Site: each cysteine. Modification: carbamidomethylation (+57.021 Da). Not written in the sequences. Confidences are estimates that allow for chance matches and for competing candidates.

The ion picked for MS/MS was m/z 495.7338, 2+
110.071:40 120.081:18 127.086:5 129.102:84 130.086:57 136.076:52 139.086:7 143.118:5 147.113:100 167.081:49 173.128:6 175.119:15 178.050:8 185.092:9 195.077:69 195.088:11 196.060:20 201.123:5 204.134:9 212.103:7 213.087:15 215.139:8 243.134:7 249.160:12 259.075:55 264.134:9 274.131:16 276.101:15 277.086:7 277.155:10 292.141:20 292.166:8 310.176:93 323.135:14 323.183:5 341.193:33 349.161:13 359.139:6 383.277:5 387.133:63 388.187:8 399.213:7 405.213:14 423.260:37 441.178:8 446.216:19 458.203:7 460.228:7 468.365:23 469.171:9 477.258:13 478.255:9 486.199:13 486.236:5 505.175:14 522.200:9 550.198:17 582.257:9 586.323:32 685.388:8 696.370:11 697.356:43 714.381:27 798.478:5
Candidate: EM[Oxidation]QYLYK (prob. 99%)
Molecular formula: C45H67N9O14S | Precursor mass error: +0.2 ppm | Share of listed intensity explained: 55% | From protein: Elongation factor P (efp, A0A857DIC0) | Position in protein: 69-75
Fragment annotation: 147.11 y1, 310.18 y2, 423.26 y3, 586.32 y4, 714.38 y5, 277.09 b2, 129.10 y1-H2O, 130.09 y1-NH3, 292.17 y2-H2O, 697.36 y5-NH3, 213.09 b2-CH4SO, 259.08 b2-H2O, 387.13 b3-H2O, 550.20 b4-H2O, 249.16 int YL-CO, 276.10 int M[Oxidation]Q, 277.16 int YL, 405.21 int QYL, 136.08 Y immonium

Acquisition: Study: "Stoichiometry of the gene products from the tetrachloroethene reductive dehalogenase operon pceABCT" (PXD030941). Sample source (organism): Dehalobacter restrictus. The peptides come from proteins digested with trypsin. Data were collected with HCD fragmentation on Orbitrap Exploris 480.